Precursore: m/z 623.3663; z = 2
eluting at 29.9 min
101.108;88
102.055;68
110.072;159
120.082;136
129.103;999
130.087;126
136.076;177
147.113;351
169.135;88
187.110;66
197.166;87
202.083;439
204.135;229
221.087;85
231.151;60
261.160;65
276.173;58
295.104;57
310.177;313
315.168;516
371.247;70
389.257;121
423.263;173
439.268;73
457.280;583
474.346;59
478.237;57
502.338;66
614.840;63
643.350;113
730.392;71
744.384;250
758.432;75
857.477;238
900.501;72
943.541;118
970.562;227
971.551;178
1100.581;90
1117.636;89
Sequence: KFIITGEPGVGK [0.99]
Modifications: none
Chemical formula: C58H96N14O16
Intensity explained: 59%
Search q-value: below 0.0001
Interpreted peaks: 147.113 -> y1; 204.135 -> y2; 457.280 -> y5; 643.350 -> y7; 744.384 -> y8; 857.477 -> y9; 970.562 -> y10; 1117.636 -> y11; 276.173 -> b2; 389.257 -> b3; 502.338 -> b4; 943.541 -> b9; 129.103 -> y1-H2O; 130.087 -> y1-NH3; 187.110 -> y2-NH3; 371.247 -> b3-H2O; 101.108 -> a1; 474.346 -> a4; 261.160 -> FI internal; 102.055 -> E immonium; 120.082 -> F immonium

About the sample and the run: organism=Saccharomyces cerevisiae. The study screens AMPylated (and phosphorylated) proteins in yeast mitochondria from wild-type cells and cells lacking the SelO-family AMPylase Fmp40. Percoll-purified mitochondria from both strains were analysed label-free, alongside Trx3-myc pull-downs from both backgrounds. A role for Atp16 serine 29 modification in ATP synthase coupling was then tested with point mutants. Experimental condition: material: mitochondria; genotype: wild type; method: Orbitrap Exploris 480, DDA positive mode. Digest: trypsin. MS2 fragmentation method: HCD.